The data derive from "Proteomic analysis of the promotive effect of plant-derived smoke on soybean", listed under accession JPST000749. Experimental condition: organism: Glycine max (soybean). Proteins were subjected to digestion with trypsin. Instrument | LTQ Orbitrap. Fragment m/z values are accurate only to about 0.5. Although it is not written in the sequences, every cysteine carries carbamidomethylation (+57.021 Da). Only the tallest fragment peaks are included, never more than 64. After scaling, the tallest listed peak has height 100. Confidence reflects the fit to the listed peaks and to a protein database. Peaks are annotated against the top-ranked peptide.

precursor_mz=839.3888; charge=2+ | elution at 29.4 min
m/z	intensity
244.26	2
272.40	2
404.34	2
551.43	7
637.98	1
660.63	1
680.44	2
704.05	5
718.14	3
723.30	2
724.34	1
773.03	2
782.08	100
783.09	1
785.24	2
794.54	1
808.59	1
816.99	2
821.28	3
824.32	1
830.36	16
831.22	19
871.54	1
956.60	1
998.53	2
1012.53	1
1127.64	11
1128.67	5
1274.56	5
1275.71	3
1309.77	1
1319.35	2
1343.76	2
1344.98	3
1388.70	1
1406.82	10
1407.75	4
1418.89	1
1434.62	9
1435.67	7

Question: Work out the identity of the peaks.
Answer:
| m/z | ion |
|---|---|
| 551.43 | y(4) |
| 680.44 | y(5) |
| 1406.82 | y(11) |
| 704.05 | y(11)++ |
| 782.08 | y(12)++ |
| 723.30 | b(6) |
| 998.53 | b(8) |
| 1127.64 | b(9) |
| 1274.56 | b(10) |
| 1434.62 | b(11) |
| 718.14 | b(11)++ |
| 830.36 | precursor-H2O++ |
| 1128.67 | b(9) M+1 |
| 1275.71 | b(10) M+1 |
| 1407.75 | y(11) M+1 |
| 1435.67 | b(11) M+1 |

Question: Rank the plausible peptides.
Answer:
* DRPPQEFQEFCPK - 99%

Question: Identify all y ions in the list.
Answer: y4, y5, y11 and y12.

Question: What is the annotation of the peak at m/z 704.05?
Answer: The ion y(11)++ accounts for m/z 704.05: the last 11 residues (PPQEFQEFCPK), charge 2+.

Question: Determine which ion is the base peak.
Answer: The m/z 782.08 peak is y(12)++, meaning the last 12 residues (RPPQEFQEFCPK), charge 2+.

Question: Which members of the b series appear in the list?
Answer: b6, b8, b9, b10 and b11.